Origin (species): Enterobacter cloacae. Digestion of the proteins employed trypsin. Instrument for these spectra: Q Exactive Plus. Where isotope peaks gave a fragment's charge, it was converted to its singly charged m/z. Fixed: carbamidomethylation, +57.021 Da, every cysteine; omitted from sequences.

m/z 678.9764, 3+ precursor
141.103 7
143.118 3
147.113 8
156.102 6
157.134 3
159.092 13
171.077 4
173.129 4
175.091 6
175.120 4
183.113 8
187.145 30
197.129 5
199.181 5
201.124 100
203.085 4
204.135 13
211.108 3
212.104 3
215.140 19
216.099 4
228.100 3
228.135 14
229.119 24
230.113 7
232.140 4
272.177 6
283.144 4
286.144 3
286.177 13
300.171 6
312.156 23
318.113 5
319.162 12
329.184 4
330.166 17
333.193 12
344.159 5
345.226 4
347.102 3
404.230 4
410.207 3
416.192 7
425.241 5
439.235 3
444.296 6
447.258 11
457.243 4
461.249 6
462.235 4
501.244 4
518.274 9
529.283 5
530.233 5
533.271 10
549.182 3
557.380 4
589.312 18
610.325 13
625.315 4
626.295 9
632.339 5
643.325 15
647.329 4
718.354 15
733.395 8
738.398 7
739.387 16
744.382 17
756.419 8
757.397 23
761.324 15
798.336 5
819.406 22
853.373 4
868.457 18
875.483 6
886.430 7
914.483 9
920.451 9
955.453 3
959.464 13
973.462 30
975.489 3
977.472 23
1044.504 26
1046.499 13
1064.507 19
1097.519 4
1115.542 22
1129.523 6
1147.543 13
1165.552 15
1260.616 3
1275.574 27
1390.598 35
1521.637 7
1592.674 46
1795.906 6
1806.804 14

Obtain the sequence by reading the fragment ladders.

The precursor at m/z 678.9764 with charge 3+ has a neutral mass of 2033.907 Da.

y ions: C-terminus first, starting mass water plus a proton (19.018):
y1 147.113: +128.095 = K
y2 204.135: +57.022 = G
y3 319.162: +115.027 = D
y4 447.258: +128.096 = K
y5 610.325: +163.067 = Y
y6 757.397: +147.072 = F
y7 886.430: +129.033 = E
y8 973.462: +87.032 = S
y9 1044.504: +71.042 = A
y10 1115.542: +71.038 = A
y11 1275.574: +160.032 = C(+57.02)
y12 1390.598: +115.024 = D
y13 1521.637: +131.039 = M
y14 1592.674: +71.037 = A
y16 1806.804: +214.130 = a gap, perhaps L/I + T
Step from the last y ion to MH+: 228.11 = a gap, perhaps D + L/I, or E + V, or M + P

b series, read from the N-terminus, beginning at a proton (1.007):
b2 229.119: +228.112 = a gap, perhaps D + L/I, or E + V, or M + P
b3 330.166: +101.047 = T

Joining the ladders at b 330.166 and y 1592.674: 113.08 = L/I

These singly charged ions give only part of the sequence: [228.112 Da]TLAMDCAASEFYKDGK. Mass does not tell L from I, so L stands for either.

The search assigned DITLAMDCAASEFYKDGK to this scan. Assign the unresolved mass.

DI accounts for the 228.112 gap (calc. 228.111).
The peptide's calculated mass is 2033.907 Da.

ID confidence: very high
What each peak is:
y1: 147.113
AM-CO internal: 175.091
IT-CO internal: 187.145
IT-H2O internal: 197.129
a2: 201.124
AM internal: 203.085
y2: 204.135
b2-H2O: 211.108
AAS-H2O internal: 212.104
IT internal: 215.140
b2: 229.119
AAS internal: 230.113
TLA internal: 286.177
b3-H2O: 312.156
AMD internal: 318.113
y3: 319.162
b3: 330.166
DCA internal: 347.102
b4-H2O: 425.241
FYK internal: 439.235
y4: 447.258
y5: 610.325
y6-H2O: 739.387
y6: 757.397
y13(2+): 761.324
y7: 886.430
y8-H2O: 955.453
y8: 973.462
y9: 1044.504
y10-H2O: 1097.519
y10: 1115.542
y11: 1275.574
y12: 1390.598
y13: 1521.637
y14: 1592.674
y16: 1806.804